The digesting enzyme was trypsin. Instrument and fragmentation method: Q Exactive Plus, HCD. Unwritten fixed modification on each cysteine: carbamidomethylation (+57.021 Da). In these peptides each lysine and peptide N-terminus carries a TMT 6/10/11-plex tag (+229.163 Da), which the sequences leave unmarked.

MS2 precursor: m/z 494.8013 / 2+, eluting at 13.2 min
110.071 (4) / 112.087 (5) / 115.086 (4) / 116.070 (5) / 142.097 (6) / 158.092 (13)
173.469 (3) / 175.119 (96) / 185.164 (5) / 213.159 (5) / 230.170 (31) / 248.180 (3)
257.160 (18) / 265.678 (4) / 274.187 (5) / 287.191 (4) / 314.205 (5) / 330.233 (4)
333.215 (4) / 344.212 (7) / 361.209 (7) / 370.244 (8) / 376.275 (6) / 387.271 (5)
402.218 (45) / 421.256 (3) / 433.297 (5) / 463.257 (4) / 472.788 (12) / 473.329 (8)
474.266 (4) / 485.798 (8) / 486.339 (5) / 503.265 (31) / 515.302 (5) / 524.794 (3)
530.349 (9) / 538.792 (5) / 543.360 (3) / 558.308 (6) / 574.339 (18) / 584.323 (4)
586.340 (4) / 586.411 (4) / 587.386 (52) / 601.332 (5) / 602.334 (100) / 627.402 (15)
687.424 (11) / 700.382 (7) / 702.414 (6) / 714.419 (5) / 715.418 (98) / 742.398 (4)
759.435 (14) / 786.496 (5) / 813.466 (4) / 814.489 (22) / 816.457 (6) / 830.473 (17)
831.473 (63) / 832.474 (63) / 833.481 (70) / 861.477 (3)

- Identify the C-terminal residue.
  Arginine, R.

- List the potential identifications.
  GDTVLVR - 99%

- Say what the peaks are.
  y1 +R	175.12
y2 +V	274.19
y3 +L	387.27
y4 +V	486.34
y5 +T	587.39
y6 +D	702.41
b1 +G	287.19
b2 +D	402.22
b3 +T	503.27
b4 +V	602.33
b5 +L	715.42
b6 +V	814.49
y1-NH3	158.09
y2-NH3	257.16
y3-NH3	370.24
b4-H2O	584.32
a4	574.34
a5	687.42
a6	786.50
precursor-H2O^2	485.80
VL-CO internal	185.16
VL internal	213.16
TVL internal	314.21
imm. R-NH3	112.09
intact tag	230.17

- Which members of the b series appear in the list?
  b1, b2, b3, b4, b5 and b6.

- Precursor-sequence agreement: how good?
  By calculation the m/z is 494.8031, which means an error of -3.6 ppm.

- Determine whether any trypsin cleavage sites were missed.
  It has none.

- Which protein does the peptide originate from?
  Putative cell division control protein (CTHT_0027280, G0S6Y2, Chaetomium thermophilum), residues 70 to 76.